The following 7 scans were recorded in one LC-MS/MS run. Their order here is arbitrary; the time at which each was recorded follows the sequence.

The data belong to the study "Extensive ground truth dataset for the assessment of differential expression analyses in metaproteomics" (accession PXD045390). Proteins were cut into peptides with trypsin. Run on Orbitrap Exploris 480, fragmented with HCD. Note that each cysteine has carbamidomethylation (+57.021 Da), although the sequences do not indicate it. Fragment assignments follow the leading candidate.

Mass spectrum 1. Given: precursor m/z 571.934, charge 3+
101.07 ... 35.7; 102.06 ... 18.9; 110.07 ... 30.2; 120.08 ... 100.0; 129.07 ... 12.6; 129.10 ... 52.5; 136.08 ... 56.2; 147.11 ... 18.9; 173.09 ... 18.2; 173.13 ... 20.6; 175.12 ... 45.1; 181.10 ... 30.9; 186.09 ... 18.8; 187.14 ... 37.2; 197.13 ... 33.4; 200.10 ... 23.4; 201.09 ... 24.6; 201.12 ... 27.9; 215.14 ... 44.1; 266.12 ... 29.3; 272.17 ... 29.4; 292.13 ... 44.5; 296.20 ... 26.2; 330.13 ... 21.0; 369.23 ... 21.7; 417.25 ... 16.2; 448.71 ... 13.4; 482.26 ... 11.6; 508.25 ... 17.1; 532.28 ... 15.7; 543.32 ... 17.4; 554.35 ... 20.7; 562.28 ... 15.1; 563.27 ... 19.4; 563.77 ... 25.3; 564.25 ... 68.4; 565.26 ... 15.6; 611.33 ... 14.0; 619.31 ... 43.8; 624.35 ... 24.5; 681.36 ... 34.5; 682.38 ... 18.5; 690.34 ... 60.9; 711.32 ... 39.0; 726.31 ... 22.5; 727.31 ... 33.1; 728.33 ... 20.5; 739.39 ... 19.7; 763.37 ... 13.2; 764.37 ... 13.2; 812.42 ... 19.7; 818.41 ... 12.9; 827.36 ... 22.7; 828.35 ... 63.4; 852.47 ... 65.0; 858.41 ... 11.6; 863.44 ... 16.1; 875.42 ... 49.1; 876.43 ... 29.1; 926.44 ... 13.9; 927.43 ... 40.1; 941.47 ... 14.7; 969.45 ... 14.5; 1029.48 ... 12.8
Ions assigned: imm(Q) at 101.07, imm(E) at 102.06, imm(H) at 110.07, imm(F) at 120.08, y1 at 175.12, b2 at 266.12, y3 at 417.25, b9 2+ at 448.71, y4 at 532.28, b6 at 564.25, y5 at 619.31, y6 at 690.34, b7 at 711.32, y7 at 818.41, y8-NH3 at 858.41, y8 at 875.42
Assignment: HQPSGGFQGQASDIER
Confidence in the match: very high, 99%
Elution time: 44.9 minutes

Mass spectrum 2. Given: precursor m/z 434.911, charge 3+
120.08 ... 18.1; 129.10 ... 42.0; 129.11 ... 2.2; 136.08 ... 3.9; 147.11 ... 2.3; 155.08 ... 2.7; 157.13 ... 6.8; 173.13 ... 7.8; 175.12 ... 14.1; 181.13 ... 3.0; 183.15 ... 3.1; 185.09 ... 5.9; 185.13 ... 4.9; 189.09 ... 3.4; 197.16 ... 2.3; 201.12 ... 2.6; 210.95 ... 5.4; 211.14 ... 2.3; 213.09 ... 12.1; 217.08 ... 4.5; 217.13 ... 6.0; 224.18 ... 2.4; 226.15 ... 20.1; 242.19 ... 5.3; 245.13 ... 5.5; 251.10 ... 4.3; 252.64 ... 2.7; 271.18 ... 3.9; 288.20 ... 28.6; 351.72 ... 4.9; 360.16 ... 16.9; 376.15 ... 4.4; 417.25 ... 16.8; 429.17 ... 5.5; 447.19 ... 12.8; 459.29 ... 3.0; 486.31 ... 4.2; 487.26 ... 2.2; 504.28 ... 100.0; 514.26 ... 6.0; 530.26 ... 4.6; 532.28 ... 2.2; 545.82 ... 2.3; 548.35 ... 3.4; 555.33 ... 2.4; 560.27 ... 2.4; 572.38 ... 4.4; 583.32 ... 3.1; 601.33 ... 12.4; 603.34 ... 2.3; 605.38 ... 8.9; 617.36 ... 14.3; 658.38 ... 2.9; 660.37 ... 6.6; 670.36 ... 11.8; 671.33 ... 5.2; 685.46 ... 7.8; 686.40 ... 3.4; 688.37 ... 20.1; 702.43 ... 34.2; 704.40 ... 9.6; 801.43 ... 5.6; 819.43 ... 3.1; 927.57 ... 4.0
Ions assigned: imm(F) at 120.08, imm(R) at 129.11, imm(Y) at 136.08, y1 at 175.12, a2 at 185.09, b2 at 213.09, y6 2+ at 351.72, b3 at 376.15, y9 2+ at 545.82, y4 at 548.35, y10 2+ at 603.34, y5 at 605.38, y6 at 702.43, y8 at 927.57
Assignment: PDYPKPGIIFR
Confidence in the match: high, 90%
Alternative assignments: PDYPKPGIFIR [very low, 5%]
The peaks leave doubt about the order of one residue pair.
Elution time: 87.6 minutes

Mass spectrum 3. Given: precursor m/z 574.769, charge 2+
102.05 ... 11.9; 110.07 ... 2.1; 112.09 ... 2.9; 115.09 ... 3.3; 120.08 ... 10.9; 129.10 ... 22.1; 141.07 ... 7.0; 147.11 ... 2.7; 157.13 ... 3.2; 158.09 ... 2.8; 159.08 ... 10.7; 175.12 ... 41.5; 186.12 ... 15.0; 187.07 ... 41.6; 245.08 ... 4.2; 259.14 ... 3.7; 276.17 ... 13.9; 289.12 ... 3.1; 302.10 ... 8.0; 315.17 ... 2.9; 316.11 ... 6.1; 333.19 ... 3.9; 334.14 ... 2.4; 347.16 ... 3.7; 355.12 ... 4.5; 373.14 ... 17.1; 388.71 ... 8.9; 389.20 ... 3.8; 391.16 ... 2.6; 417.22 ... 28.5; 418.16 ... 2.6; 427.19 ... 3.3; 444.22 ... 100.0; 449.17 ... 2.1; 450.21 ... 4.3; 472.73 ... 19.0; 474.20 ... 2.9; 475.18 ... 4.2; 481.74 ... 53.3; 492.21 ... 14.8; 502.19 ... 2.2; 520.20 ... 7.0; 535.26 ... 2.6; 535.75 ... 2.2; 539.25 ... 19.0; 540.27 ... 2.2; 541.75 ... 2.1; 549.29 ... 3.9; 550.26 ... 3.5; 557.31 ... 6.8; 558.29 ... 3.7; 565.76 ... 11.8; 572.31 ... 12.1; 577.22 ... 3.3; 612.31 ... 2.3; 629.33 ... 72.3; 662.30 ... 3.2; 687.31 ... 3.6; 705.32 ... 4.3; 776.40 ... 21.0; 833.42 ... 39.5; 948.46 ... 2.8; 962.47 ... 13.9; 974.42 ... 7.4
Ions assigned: imm(E) at 102.05, imm(R-NH3) at 112.09, imm(F) at 120.08, y1-NH3 at 158.09, a2 at 159.08, y1 at 175.12, internal-GK at 186.12, b2 at 187.07, internal-DE at 245.08, internal-DEG at 302.10, y6 2+ at 315.17, b3 at 316.11, internal-FGK at 333.19, internal-EGF at 334.14, y3 at 347.16, b4-H2O at 355.12, b4 at 373.14, y7 2+ at 388.71, internal-EGFG at 391.16, y8 2+ at 417.22, y4-NH3 at 427.19, y4 at 444.22, internal-DEGF at 449.17, y9-H2O 2+ at 472.73, y9 2+ at 481.74, a5 at 492.21, b5-H2O at 502.19, b5 at 520.20, y10 2+ at 539.25, parent-H2O 2+ at 565.76, y5 at 572.31, b6 at 577.22, y6-NH3 at 612.31, y6 at 629.33, b7-H2O at 687.31, b7 at 705.32, y7 at 776.40, y8 at 833.42, y9 at 962.47, b10 at 974.42
Assignment: ADEGFGKPGDR
Confidence in the match: very high, 99%
Elution time: 48.7 minutes

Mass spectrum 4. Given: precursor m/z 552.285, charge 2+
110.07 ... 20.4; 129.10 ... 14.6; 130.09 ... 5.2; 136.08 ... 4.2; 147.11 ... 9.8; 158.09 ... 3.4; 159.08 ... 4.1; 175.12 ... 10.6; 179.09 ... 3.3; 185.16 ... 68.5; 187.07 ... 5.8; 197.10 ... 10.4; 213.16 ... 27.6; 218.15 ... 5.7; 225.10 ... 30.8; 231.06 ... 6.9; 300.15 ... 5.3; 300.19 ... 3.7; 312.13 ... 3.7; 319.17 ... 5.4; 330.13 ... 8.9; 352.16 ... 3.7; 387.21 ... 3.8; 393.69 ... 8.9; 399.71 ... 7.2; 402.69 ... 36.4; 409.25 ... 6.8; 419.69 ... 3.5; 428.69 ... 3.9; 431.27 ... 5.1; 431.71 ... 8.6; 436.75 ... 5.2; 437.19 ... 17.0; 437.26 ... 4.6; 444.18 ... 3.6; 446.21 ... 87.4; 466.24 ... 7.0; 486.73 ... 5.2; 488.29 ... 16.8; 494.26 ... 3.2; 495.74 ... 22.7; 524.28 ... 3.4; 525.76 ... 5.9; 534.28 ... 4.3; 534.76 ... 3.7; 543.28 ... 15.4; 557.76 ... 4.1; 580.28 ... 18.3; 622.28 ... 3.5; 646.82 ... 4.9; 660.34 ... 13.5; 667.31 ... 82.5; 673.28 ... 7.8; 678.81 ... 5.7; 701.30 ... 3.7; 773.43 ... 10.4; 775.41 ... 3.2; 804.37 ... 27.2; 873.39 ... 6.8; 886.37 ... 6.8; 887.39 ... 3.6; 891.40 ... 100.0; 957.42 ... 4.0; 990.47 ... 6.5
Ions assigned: imm(H) at 110.07, y1-NH3 at 158.09, y1 at 175.12, a2 at 185.16, internal-SH-CO at 197.10, b2 at 213.16, internal-SH at 225.10, b3 at 300.19, internal-SHS at 312.13, y3 at 319.17, y7-H2O 2+ at 393.69, y7 2+ at 402.69, y8 2+ at 446.21, y4 at 466.24, y9-H2O 2+ at 486.73, y9 2+ at 495.74, b5 at 524.28, parent-H2O 2+ at 543.28, y5 at 580.28, y6 at 667.31, y7 at 804.37, y8-H2O at 873.39, y8 at 891.40, y9 at 990.47
Assignment: LVSHSNFGSR
Confidence in the match: very high, 99%
Elution time: 42.5 minutes

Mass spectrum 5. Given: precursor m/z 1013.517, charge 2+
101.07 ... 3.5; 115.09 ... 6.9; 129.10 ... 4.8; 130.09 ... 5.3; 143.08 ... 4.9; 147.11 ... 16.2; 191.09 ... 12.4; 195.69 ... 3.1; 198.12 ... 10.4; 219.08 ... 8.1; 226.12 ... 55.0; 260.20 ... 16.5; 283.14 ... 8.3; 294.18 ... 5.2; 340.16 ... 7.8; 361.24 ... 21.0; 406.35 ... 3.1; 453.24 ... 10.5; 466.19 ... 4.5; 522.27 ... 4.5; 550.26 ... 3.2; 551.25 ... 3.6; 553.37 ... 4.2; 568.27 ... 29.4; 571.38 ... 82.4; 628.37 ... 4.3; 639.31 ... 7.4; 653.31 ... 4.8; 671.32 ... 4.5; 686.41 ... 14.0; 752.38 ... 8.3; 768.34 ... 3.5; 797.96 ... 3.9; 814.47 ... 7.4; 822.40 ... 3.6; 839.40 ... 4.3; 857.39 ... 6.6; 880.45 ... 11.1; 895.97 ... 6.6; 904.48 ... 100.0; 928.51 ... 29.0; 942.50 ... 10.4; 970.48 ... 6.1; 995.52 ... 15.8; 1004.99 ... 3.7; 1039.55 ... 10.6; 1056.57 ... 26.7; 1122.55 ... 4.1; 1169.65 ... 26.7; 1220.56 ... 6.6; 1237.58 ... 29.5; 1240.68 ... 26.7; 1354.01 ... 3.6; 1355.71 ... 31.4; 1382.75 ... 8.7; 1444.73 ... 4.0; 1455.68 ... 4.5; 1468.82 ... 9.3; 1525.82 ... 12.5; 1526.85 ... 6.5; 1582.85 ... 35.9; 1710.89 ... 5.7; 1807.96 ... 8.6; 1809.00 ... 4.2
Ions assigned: imm(Q) at 101.07, y1-H2O at 129.10, y1-NH3 at 130.09, y1 at 147.11, a2 at 191.09, internal-PQ-CO at 198.12, b2 at 219.08, internal-PQ at 226.12, y2 at 260.20, internal-PQG at 283.14, internal-PQGG at 340.16, y3 at 361.24, internal-PQGGL at 453.24, y5-H2O at 553.37, internal-PQGGLD at 568.27, y5 at 571.38, b7-H2O at 653.31, b7 at 671.32, y6 at 686.41, b8-H2O at 768.34, y7 at 814.47, b9 at 857.39, y17-NH3 2+ at 895.97, y17 2+ at 904.48, y8 at 928.51, b10 at 970.48, parent-NH3 2+ at 1004.99, y9-NH3 at 1039.55, y9 at 1056.57, y10 at 1169.65, y11 at 1240.68, y12 at 1355.71, b14 at 1455.68, y13 at 1468.82, y14 at 1525.82, y15 at 1582.85, y16 at 1710.89, y17 at 1807.96
Assignment: SMPQGGLDALQNQDPLTIK
Confidence in the match: very high, 99%
Elution time: 103.2 minutes

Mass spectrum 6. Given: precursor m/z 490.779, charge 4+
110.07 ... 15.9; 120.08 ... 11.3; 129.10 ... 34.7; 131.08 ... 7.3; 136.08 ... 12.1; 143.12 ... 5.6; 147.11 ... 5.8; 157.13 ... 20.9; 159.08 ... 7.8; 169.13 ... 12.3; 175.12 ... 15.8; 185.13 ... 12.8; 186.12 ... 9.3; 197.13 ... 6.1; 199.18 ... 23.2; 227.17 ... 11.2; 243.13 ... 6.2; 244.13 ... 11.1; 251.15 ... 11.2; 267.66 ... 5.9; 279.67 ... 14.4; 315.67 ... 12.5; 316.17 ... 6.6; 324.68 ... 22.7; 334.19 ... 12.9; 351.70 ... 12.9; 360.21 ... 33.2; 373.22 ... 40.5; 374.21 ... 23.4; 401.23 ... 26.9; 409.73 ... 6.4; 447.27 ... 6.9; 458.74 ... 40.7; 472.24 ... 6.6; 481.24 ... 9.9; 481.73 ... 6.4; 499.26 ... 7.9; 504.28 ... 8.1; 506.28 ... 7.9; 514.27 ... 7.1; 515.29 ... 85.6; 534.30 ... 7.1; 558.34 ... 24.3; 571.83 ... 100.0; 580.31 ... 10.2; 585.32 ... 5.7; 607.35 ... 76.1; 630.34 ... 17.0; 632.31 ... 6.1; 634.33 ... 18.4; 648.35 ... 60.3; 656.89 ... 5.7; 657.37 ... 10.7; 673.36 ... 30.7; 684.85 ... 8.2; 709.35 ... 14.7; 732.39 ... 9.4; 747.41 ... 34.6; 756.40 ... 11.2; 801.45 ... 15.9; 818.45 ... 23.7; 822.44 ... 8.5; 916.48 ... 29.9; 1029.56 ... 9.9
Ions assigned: imm(H) at 110.07, internal-AI-CO at 157.13, a2 at 169.13, y1 at 175.12, internal-AI at 185.13, internal-GK at 186.12, b2 at 197.13, internal-II-CO at 199.18, internal-II at 227.17, internal-DK at 244.13, internal-HL at 251.15, b5 2+ at 267.66, y5 2+ at 279.67, b6-H2O 2+ at 315.67, b6 2+ at 324.68, b3 at 334.19, y3 at 373.22, b7 2+ at 374.21, y7 2+ at 401.23, b8 2+ at 409.73, b4 at 447.27, y8 2+ at 458.74, internal-IDKD at 472.24, y9-H2O 2+ at 506.28, y9 2+ at 515.29, b5 at 534.30, y5 at 558.34, y10 2+ at 571.83, y11 2+ at 607.35, b6-H2O at 630.34, b6 at 648.35, y12 2+ at 656.89, y6 at 673.36, b7 at 747.41, b8 at 818.45, y8 at 916.48, y9 at 1029.56
Assignment: PVHLSNVAIIDKDGKPTR
Confidence in the match: very high, 99%
Elution time: 60.0 minutes

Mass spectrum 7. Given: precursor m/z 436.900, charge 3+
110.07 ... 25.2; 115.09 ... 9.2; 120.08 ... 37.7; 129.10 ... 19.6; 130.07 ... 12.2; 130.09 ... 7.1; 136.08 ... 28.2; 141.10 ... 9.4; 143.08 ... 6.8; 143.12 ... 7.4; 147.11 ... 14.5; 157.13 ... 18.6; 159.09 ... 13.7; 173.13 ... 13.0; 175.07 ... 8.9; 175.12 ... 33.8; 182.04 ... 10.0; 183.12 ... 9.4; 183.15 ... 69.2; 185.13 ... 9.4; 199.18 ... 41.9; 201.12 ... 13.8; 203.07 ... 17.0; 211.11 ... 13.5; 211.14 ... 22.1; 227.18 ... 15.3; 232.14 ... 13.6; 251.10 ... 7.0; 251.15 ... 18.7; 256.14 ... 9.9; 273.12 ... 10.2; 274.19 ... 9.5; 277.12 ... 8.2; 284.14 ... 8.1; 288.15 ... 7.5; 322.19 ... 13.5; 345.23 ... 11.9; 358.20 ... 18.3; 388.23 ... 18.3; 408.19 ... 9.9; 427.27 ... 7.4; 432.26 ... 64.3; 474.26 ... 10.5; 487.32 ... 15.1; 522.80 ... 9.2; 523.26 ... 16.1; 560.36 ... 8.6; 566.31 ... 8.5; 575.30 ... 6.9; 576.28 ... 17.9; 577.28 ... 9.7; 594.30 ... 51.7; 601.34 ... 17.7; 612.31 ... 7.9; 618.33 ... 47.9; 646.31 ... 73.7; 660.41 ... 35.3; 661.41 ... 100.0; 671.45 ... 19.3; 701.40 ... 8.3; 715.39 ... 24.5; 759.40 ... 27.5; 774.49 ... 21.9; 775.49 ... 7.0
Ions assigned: imm(H) at 110.07, imm(W) at 159.09, y1 at 175.12, y2 at 232.14, b2 at 251.15, internal-GTN at 273.12, y3 at 345.23, y6 2+ at 358.20, y4 at 432.26, b5 at 523.26, a6 at 566.31, b6-H2O at 576.28, b6-NH3 at 577.28, b6 at 594.30, y5 at 618.33, y6 at 715.39
Assignment: LHGTNAPWSIGR
Confidence in the match: very high, 99%
Elution time: 59.0 minutes